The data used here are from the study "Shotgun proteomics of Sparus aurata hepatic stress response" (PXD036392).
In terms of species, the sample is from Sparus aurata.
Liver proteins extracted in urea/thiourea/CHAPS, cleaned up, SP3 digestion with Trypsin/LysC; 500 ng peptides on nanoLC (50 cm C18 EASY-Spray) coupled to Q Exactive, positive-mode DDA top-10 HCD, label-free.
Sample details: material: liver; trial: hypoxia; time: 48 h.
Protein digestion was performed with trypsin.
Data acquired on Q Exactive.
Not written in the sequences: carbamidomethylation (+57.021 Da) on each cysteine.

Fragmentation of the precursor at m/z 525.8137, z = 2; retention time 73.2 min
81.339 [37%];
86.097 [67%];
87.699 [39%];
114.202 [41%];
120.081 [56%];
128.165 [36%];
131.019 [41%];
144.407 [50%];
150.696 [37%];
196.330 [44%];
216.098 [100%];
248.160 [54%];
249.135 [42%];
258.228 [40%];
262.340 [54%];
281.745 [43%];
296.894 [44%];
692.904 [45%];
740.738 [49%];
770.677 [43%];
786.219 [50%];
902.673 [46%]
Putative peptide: TNVLVLYTK - highly likely
Molecular formula: C49H83N11O14
Backbone bonds with an ion: 2 of 8
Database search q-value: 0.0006
Order not fixed by the main ion series: T1-N2, V3-Y7, T8-K9
Marked peaks:
81.339 [37%] ?;
86.097 [67%] imm. L/I;
87.699 [39%] ?;
114.202 [41%] ?;
120.081 [56%] ?;
128.165 [36%] ?;
131.019 [41%] ?;
144.407 [50%] ?;
150.696 [37%] ?;
196.330 [44%] ?;
216.098 [100%] b2;
248.160 [54%] y2;
249.135 [42%] ?;
258.228 [40%] ?;
262.340 [54%] ?;
281.745 [43%] ?;
296.894 [44%] ?;
692.904 [45%] ?;
740.738 [49%] ?;
770.677 [43%] ?;
786.219 [50%] ?;
902.673 [46%] ?